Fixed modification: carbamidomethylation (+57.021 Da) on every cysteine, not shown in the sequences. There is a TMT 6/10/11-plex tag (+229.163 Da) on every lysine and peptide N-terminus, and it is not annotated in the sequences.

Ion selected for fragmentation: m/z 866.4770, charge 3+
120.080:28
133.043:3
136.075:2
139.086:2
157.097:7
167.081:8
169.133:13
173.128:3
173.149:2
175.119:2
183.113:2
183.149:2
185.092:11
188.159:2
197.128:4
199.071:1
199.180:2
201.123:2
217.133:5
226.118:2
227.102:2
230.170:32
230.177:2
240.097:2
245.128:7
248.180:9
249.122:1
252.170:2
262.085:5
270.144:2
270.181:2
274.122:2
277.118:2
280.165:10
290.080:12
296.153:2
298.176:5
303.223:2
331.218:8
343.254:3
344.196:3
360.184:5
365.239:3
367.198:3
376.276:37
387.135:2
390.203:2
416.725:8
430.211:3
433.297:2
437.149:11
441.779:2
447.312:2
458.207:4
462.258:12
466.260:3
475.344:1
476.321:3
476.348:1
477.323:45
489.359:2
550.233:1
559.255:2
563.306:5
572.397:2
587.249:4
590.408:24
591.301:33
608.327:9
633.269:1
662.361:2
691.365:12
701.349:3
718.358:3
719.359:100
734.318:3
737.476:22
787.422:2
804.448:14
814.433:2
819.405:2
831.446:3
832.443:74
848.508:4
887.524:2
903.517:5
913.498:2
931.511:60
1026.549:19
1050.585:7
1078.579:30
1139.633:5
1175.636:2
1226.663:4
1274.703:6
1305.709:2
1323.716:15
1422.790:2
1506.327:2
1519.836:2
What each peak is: 120.080 -> F immonium, 133.043 -> C(cam) immonium, 157.097 -> int. PS-CO, 167.081 -> int. PS-H2O, 169.133 -> int. PV-CO, 173.128 -> int. SI-CO, 183.113 -> int. SI-H2O, 185.092 -> int. PS, 197.128 -> int. PV, 201.123 -> int. SI, 217.133 -> int. FP-CO, 230.170 -> tag ion, 245.128 -> int. FP, 249.122 -> int. EF-CO, 262.085 -> int. CE-CO, 274.122 -> int. IC, 277.118 -> int. EF, 280.165 -> int. PSI-H2O, 290.080 -> int. CE, 298.176 -> int. PSI, 303.223 -> a1, 331.218 -> b1, 344.196 -> int. VFP, 376.276 -> y1, 390.203 -> int. EFL, 437.149 -> int. CEF, 458.207 -> int. PSIC, 462.258 -> b2, 477.323 -> y2, 550.233 -> int. ICEF, 563.306 -> a3, 572.397 -> y3-H2O, 587.249 -> int. PSICE, 590.408 -> y3, 591.301 -> b3, 662.361 -> y9++, 691.365 -> a4, 701.349 -> b4-H2O, 719.359 -> b4, 734.318 -> int. PSICEF, 737.476 -> y4, 804.448 -> a5, 814.433 -> b5-H2O, 832.443 -> b5, 848.508 -> y5-H2O, 903.517 -> a6, 913.498 -> b6-H2O, 931.511 -> b6, 1026.549 -> y6, 1050.585 -> a7, 1078.579 -> b7, 1139.633 -> y7, 1175.636 -> b8, 1226.663 -> y8, 1274.703 -> b9, 1305.709 -> y9-H2O, 1323.716 -> y9, 1422.790 -> y10, 1519.836 -> y11
Peptide matches:
- TMEQIVFPVPSICEFLTK: 99%
PTMs: only the fixed ones; Error: +1.6 ppm; Source protein: Inositol 1,4,5-trisphosphate-gated calcium channel ITPR1 (Itpr1, P29994); Taxon: Rattus norvegicus; Precursor neutral mass: 2596.409 Da; Order not fixed by the main ion series: C13-E14

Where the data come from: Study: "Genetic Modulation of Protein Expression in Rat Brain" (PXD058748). Sampled organism(s): Rattus norvegicus. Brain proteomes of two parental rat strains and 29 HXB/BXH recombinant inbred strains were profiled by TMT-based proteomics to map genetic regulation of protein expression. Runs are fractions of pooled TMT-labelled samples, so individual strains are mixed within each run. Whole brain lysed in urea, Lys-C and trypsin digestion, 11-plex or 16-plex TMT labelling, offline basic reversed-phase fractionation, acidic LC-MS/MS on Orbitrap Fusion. The sample: material: whole brain. The digesting enzyme was trypsin. Fragmentation by HCD; spectra measured on Orbitrap Fusion.